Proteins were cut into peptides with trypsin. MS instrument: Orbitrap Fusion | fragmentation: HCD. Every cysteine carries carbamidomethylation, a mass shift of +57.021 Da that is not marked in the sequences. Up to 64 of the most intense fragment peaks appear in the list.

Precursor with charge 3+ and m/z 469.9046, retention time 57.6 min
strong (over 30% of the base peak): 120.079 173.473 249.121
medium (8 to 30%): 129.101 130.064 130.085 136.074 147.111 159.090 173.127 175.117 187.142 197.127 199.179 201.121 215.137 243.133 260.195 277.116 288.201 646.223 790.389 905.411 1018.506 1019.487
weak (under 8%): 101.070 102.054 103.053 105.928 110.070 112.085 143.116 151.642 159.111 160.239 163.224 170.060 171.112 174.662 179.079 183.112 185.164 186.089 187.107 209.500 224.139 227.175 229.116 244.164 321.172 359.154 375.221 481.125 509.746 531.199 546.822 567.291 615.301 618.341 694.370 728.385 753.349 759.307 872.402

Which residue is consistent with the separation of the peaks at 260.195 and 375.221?
The gap amounts to 115.026; the matching residue is aspartate (D) at residue mass 115.027.

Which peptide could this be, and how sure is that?
FELLDGDDKDIK
Confidence: 99%
Alternatives: -

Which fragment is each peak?
120.079 [imm(F)], 249.121 [a2], 905.411 [y8], 129.101 [y1-H2O], 260.195 [y2], 277.116 [b2], 147.111 [y1], 130.085 [y1-NH3], 790.389 [y7], 102.054 [imm(E)], 375.221 [y3], 359.154 [internal DDK], 618.341 [y5]

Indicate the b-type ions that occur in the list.
b2.